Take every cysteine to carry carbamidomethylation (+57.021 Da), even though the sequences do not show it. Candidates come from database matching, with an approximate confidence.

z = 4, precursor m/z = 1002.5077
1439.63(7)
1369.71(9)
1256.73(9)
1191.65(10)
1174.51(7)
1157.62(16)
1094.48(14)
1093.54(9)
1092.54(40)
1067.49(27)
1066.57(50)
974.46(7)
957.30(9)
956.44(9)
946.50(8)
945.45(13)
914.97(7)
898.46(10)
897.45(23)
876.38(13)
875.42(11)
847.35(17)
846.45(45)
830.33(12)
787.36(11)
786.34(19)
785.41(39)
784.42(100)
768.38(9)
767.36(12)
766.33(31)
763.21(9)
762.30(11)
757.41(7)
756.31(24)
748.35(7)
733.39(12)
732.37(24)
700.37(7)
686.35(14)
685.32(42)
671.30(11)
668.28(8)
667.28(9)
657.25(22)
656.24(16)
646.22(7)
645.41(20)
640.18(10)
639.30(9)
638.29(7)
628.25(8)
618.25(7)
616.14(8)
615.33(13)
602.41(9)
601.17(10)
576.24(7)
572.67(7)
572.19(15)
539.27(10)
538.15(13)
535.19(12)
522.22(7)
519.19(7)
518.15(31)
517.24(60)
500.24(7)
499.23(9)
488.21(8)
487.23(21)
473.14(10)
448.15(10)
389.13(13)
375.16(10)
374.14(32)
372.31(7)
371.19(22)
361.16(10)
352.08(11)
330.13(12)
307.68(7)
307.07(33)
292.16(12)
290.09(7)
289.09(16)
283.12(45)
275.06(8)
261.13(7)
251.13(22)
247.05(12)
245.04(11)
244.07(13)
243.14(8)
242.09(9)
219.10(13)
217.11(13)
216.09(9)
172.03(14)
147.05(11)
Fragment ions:
  147.05 y1 +Q
  307.07 y2 +C
  517.24 y4 +PI
  645.41 y5 +K
  732.37 y6 +S
  846.45 y7 +N
  945.45 y8 +V
  1092.54 y9 +F
  1191.65 y10 +V
  251.13 b2 +LH
  352.08 b3 +T
  685.32 b6 +DAF
  784.42 b7 +V
  1066.57 b10 +PGQ
  1439.63 b13 +PFE
  289.09 y2-H2O
  499.23 y4-H2O
  628.25 y5-NH3
  1174.51 y10-NH3
  667.28 b6-H2O
  766.33 b7-H2O
  646.22 y5 M+1
  686.35 b6 M+1
  733.39 y6 M+1
  767.36 b7-H2O M+1
  785.41 b7 M+1
  847.35 y7 M+1
  946.50 y8 M+1
  1067.49 b10 M+1
  1093.54 y9 M+1
Best match: LHTDAFVPGQPFELQFLVLENEYQVFVNSKPICQ (prob. 99%)
Precursor mass error: +1.0 ppm | Matched intensity: 46% | Cleavages seen: 15 of 33 | Observed mass: 4006.002 Da | Cleavage: one end was not made by the enzyme

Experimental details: Peptides were produced with trypsin as the protease. MS2 fragmentation method: HCD. Low-resolution MS/MS; allow 0.5 m/z on fragment masses.